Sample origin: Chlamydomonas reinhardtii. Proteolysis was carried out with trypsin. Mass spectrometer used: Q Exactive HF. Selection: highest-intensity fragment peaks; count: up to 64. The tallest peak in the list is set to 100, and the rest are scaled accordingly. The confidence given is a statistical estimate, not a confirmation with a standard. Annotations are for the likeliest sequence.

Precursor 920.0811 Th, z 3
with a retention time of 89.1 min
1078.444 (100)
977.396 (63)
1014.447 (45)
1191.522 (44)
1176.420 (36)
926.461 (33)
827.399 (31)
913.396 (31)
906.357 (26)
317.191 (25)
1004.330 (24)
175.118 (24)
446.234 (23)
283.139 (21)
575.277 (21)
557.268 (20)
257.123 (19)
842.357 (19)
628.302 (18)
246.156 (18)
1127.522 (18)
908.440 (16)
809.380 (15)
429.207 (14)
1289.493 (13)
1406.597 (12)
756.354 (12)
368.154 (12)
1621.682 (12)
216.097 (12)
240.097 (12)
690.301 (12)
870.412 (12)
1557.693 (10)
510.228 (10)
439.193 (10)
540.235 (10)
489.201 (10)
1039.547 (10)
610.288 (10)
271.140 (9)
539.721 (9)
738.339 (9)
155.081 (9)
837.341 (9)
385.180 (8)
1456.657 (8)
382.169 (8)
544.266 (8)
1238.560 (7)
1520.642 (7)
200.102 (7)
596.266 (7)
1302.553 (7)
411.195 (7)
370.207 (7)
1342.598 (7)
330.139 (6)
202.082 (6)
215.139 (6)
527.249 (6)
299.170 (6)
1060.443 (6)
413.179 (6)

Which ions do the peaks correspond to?
175.118 -> y1 +R | 246.156 -> y2 +A | 317.191 -> y3 +A | 446.234 -> y4 +E | 575.277 -> y5 +E | 690.301 -> y6 +D | 837.341 -> y7 +M[Oxidation] | 1004.330 -> y8 +S[Phospho] | 1176.420 -> y10 +TA | 1289.493 -> y11 +L | 429.207 -> b4 | 557.268 -> b5 +Q | 628.302 -> b6 +A | 756.354 -> b8 +GA | 827.399 -> b9 +A | 926.461 -> b10 +V | 1039.547 -> b11 +I | 906.357 -> y8-H3PO4 | 977.396 -> y9-H3PO4 | 489.201 -> y9-H3PO4(2+) | 1078.444 -> y10-H3PO4 | 539.721 -> y10-H3PO4(2+) | 1191.522 -> y11-H3PO4 | 596.266 -> y11-H3PO4(2+) | 1406.597 -> y13-H3PO4 | 1520.642 -> y14-H3PO4 | 1621.682 -> y15-H3PO4 | 155.081 -> b2-H2O | 283.139 -> b3-H2O | 411.195 -> b4-H2O | 540.235 -> b5-NH3 | 610.288 -> b6-H2O | 738.339 -> b8-H2O | 809.380 -> b9-H2O | 200.102 -> int QA | 202.082 -> int NS | 215.139 -> int IT | 216.097 -> int TN | 257.123 -> int QQ | 271.140 -> int AGAA | 299.170 -> int GAAV | 330.139 -> int NSQ | 385.180 -> int QQQ

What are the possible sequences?
1) ATQQQAGAAVITNSQLTAS[Phospho]M[Oxidation]DEEAAR | near certain, 99%

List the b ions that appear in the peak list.
b4, b5, b6, b8, b9, b10 and b11.